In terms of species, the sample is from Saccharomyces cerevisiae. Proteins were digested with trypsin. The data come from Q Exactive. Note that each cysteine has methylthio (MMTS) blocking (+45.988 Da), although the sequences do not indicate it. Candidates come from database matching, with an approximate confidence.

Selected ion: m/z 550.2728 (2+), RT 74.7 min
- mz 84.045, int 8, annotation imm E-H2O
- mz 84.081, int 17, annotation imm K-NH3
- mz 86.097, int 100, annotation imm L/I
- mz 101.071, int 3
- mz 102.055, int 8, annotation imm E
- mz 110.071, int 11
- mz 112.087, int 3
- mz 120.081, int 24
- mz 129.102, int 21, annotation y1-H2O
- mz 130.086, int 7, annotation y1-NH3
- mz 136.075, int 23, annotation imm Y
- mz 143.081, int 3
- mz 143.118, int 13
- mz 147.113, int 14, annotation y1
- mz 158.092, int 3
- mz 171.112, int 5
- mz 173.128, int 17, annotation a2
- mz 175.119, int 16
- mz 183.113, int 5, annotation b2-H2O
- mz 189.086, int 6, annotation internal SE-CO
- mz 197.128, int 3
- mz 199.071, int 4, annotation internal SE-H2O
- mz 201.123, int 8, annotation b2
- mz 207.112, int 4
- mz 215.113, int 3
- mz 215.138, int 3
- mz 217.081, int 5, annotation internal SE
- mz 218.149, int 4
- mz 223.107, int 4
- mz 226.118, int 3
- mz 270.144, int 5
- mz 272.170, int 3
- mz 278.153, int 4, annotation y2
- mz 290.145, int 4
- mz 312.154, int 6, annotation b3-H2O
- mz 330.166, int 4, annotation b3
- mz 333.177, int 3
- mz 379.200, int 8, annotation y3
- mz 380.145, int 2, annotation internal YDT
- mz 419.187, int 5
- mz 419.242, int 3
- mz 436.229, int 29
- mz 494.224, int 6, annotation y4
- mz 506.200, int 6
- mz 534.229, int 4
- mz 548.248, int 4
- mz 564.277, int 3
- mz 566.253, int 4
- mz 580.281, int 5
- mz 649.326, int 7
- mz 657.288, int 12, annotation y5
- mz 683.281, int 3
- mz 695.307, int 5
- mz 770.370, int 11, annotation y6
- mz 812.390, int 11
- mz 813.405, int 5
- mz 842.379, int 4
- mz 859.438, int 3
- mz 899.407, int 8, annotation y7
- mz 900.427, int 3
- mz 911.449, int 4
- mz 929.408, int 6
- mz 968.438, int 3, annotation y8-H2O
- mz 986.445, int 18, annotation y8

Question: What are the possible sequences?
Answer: ISELYDTMK, 99%

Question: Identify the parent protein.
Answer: Inositol hexakisphosphate and diphosphoinositol-pentakisphosphate kinase (VIP1, Q06685), residues 823 to 831.

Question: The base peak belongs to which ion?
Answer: It is imm L/I at m/z 86.097: the immonium ion of leucine or isoleucine.

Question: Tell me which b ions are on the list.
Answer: b2 and b3.